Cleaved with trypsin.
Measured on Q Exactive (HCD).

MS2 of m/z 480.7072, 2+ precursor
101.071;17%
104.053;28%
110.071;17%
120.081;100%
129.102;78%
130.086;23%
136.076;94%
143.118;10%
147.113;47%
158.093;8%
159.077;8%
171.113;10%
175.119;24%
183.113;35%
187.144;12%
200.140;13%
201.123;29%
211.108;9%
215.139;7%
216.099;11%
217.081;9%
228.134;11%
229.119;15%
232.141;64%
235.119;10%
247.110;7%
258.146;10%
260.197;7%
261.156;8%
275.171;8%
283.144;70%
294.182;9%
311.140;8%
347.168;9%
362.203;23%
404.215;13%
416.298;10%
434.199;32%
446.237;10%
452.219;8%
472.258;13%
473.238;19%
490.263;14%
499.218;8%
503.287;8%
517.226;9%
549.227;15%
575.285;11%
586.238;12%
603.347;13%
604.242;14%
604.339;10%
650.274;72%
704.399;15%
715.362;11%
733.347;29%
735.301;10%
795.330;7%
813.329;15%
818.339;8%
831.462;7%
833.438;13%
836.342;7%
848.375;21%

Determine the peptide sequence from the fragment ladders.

A neutral mass of 959.400 Da follows from the precursor at m/z 480.7072 with charge 2+.

y ions in order from the C-terminus, measured from water plus a proton (19.018):
y1 175.119: +156.101 = R
y2 232.141: +57.022 = G
y3 347.168: +115.027 = a gap consistent with D
y4 434.199: +87.031 = S
y5 549.227: +115.028 = D
y6 650.274: +101.047 = T
Gap between the last y ion and the whole peptide (MH+): 310.13 = possibly F + Y (order not shown)

So far the sequence reads <310.13>TDS<115.027>GR, with masses in place of the unread parts.

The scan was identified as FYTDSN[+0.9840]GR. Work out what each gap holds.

- FY: calculated 310.132, observed 310.13
- N[+0.9840]: calculated 115.027, observed 115.027
Its calculated mass is 959.398 Da, and the precursor gives 959.400.

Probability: 99%
Fragment ions:
* 120.081 = imm. F
* 136.076 = imm. Y
* 158.093 = y1-NH3
* 175.119 = y1
* 217.081 = int TD
* 232.141 = y2
* 283.144 = a2
* 311.140 = b2
* 347.168 = y3
* 434.199 = y4
* 549.227 = y5
* 650.274 = y6
* 795.330 = y7-H2O